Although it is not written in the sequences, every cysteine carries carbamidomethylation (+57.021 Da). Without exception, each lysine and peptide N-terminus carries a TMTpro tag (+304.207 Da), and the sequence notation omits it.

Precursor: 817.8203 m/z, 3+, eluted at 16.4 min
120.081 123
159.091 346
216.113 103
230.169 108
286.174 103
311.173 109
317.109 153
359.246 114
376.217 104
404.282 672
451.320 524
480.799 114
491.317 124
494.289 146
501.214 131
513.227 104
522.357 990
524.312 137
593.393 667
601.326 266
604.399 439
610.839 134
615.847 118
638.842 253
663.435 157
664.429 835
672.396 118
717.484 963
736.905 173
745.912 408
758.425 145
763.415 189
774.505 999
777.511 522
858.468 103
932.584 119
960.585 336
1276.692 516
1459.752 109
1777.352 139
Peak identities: 159.091: imm(W), 286.174: internal ITA, 317.109: internal SDGG, 404.282: b1, 451.320: y1, 491.317: b2, 522.357: y2, 593.393: y3, 604.399: b3, 664.429: y4, 717.484: b4, 774.505: b5, 777.511: y5, 932.584: a6, 960.585: b6, 1276.692: b10
Suggested sequence: VSLLGWSDGGITALIAAAK [99%]
PTMs: only the fixed ones
Error: -0.1 ppm
Share of listed intensity explained: 70%
Bonds covered: 12 of 18
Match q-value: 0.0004
Species: Homo sapiens

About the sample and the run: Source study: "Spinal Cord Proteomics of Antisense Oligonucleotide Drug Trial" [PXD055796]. Species of origin: Homo sapiens. The sample: run type: fraction series; material: spinal cord tissue; extract: high-pH reversed-phase peptide fraction; fraction: 49. Proteolysis: trypsin. Fragmentation: HCD; instrument: Orbitrap Astral.